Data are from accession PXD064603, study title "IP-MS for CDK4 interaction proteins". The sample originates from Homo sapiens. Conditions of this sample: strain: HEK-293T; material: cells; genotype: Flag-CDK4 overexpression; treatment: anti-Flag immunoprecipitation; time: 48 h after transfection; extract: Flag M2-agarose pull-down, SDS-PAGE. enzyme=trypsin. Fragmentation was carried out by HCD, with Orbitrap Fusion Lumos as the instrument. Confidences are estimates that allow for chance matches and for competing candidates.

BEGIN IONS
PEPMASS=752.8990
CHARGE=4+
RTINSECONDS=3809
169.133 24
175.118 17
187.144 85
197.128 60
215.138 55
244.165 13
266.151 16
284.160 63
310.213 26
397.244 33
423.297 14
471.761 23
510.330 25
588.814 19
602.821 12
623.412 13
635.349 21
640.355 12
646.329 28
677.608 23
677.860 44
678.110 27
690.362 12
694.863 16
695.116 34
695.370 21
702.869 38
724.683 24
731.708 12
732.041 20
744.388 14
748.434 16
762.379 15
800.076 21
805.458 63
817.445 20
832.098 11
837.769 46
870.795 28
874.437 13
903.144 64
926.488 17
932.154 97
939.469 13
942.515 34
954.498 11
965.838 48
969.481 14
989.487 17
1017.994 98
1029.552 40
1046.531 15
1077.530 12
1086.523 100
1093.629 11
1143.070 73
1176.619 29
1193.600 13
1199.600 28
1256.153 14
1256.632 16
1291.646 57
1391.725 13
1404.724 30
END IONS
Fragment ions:
y1	175.118
a2	187.144
b2-H2O	197.128
b2	215.138
b3-H2O	284.160
int(PVL)	310.213
int(SPVL)	397.244
int(PVLI)	423.297
y8(2+)	471.761
y10(2+)	588.814
y5	635.349
y11(2+)	646.329
y24(4+)	677.608
y24(4+) 13C	677.860
y24(4+) 13C2	678.110
y12(2+)	702.869
y19(3+)	724.683
b14-H2O(2+)	744.388
y6	748.434
y20(3+)	762.379
y21(3+)	800.076
y7	805.458
y22(3+)	837.769
y23(3+)	870.795
y15(2+)	874.437
y24(3+)	903.144
y25(3+)	932.154
y8	942.515
y26(3+)	965.838
y17(2+)	989.487
y18(2+)	1017.994
y9	1029.552
y19-H2O(2+)	1077.530
y19(2+)	1086.523
y20(2+)	1143.070
y10	1176.619
y21(2+)	1199.600
y22(2+)	1256.153
y11	1291.646
y12	1404.724
Potential peptides:
1) ITSPVLIIHGTEDEVIDFSHGLALFER (confidence 99%)
Modifications: none | Precursor mass error: +0.5 ppm | Intensity explained: 80% | Bonds covered: 20 of 26 | Protein: Alpha/beta hydrolase domain-containing protein 17B (ABHD17B, Q5VST6) | Protein positions: 223-249 | Taxon: Homo sapiens | Neutral mass: 3007.567 Da